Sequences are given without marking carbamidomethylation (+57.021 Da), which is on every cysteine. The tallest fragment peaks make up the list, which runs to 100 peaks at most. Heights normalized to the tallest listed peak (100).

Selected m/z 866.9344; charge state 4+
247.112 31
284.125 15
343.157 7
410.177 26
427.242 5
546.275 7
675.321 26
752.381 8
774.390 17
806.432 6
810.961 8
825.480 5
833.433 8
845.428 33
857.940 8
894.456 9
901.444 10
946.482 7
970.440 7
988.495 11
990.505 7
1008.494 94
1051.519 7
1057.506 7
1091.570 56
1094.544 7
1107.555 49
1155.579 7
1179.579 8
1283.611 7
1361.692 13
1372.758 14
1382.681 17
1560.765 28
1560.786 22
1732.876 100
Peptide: VM(ox)YLGAASGTTVSHVSDIVGPEGLVYAVEFSHR
Match probability: 0.90
Alternatives: none
Monoisotopic mass: 3463.7082 Da
Intensity explained: 51%
Cleavages seen: 12 of 32
Source protein: rRNA 2'-O-methyltransferase fibrillarin (fbl, Q7ZTZ4)
Protein positions: 159-191
Observed mass: 3463.708 Da
Order not shown by the fragments: V1-M2, L4-T10, T11-V19, P21-E22, G23-L24, F30-R33
Annotated peaks:
247.112 → b2
284.125 → int. GPE
410.177 → b3
546.275 → y4
675.321 → y5
752.381 → y13(2+)
774.390 → y6
833.433 → y23(3+)
845.428 → y7
1008.494 → y8
1094.544 → b22(2+)
1107.555 → y9
1155.579 → precursor(3+)
1179.579 → b24(2+)
1560.786 → y14

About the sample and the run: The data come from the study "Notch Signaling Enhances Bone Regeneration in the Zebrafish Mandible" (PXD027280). The sample derives from Danio rerio. Sample conditions: material: regenerating mandible tissue. The enzyme used for digestion was trypsin. Spectrometer: Q Exactive HF. These are deconvoluted peaks, so an ion of higher charge, the precursor included, can appear at its 1+ m/z.